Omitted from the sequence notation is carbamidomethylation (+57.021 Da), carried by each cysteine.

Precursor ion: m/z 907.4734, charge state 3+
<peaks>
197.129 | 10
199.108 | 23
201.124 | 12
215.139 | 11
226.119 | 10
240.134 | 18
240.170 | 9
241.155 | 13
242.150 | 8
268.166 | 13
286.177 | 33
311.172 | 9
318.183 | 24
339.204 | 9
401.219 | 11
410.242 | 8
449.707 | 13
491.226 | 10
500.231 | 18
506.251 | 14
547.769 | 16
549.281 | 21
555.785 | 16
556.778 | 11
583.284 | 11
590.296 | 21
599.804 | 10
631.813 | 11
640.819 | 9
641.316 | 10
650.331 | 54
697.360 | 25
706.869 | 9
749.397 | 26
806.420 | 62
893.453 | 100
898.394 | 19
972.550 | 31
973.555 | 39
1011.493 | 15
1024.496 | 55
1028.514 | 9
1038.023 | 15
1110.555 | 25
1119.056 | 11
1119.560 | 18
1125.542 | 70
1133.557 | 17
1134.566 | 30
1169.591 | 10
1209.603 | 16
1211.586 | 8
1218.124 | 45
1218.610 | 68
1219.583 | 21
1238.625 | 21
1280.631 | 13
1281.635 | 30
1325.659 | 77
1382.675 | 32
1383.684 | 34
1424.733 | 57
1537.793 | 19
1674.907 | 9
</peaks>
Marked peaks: {"197.129": "internal LT-H2O", "199.108": "internal TP", "201.124": "internal SL", "215.139": "internal LT", "268.166": "b3-H2O", "286.177": "b3", "549.281": "y4", "583.284": "b11-H2O++", "650.331": "y5", "749.397": "y6", "806.420": "y7", "893.453": "y8", "1024.496": "y9", "1028.514": "b10-H2O", "1110.555": "y20-NH3++", "1119.056": "y20++", "1119.560": "y20++ 13C", "1125.542": "y10", "1169.591": "y21++", "1209.603": "y22-NH3++", "1218.124": "y22++", "1238.625": "y11", "1325.659": "y12", "1424.733": "y13", "1537.793": "y14"}
Potential peptides:
- LATPTYGDLNHLVSLTMSGVTTCLR - 0.98
PTMs: only the fixed ones; Calculated mass: 2719.3673 Da; Bond coverage: 14 of 24; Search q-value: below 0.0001; Precursor neutral mass: 2719.398 Da; Order taken from the database: L1-T3, Y6-H11, T22-R25

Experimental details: Protein cleavage by trypsin. Data were collected on Q Exactive HF.